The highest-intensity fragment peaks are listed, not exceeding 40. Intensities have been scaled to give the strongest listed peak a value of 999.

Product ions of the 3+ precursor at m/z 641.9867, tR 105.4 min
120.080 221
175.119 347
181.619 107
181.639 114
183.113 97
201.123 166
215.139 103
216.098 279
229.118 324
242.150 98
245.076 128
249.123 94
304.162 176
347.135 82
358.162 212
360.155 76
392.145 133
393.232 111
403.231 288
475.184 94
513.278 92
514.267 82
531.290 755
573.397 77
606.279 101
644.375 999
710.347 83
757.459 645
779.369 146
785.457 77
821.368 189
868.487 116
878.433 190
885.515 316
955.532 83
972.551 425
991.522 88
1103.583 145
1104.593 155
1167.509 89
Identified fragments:
  175.119 y_1 +R
  304.162 y_2 +E
  403.231 y_3 +V
  531.290 y_4 +Q
  644.375 y_5 +L
  757.459 y_6 +L
  885.515 y_7 +Q
  972.551 y_8 +S
  1103.583 y_9 +M
  229.118 b_2 +ID
  358.162 b_3 +E
  606.279 b_5 +FT
  821.368 b_7 +SQ
  1167.509 b_10 +MSQ
  513.278 y_4-H2O
  514.267 y_4-NH3
  868.487 y_7-NH3
  201.123 a_2
  216.098 SQ internal
  242.150 QL internal
  245.076 DE internal
  249.123 FT internal
  392.145 DEF internal
  120.080 imm F
  1104.593 y_9 M+1
First choice: IDEFTSQMSQLLQVER
Confidence: 99%
Chemical formula: C82H134N22O29S | Monoisotopic mass: 1922.9408 Da | Bond coverage: 12 of 15 | Observed mass: 1922.938 Da

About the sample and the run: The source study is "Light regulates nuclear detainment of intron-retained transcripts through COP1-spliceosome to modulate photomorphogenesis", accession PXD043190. Biological source: Arabidopsis thaliana. Conditions of this sample: genotype: DCS3 overexpression (HA tag); treatment: immunoprecipitation bait DCS3 (HA tag). Digest: trypsin. Instrument: Orbitrap Fusion (fragmentation by HCD).